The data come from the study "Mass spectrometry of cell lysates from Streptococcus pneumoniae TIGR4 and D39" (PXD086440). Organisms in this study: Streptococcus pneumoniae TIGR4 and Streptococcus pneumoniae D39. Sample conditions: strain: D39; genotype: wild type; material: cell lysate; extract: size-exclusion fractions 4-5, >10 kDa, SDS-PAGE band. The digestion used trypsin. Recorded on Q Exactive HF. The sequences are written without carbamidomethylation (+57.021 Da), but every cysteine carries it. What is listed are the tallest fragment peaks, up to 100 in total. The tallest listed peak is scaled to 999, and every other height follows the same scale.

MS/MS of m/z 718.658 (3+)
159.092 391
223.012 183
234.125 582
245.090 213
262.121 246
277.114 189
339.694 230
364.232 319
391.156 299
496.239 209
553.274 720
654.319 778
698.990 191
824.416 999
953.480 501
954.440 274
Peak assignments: 553.274 = y5 | 654.319 = y6 +T | 824.416 = y8 +GL | 953.480 = y9 +E | 262.121 = b2 +NF | 391.156 = b3 +E | 245.090 = b2-NH3 | 234.125 = a2 | 159.092 = immonium W
Match: NFEAFEWNYEGLTGSAYR - fairly confident, 90%
Calculated monoisotopic mass: 2152.9490 Da; Matched intensity: 75%; Bonds covered: 6 of 17; From protein: Pyruvate oxidase (spxB, Q54970); Location: 241-258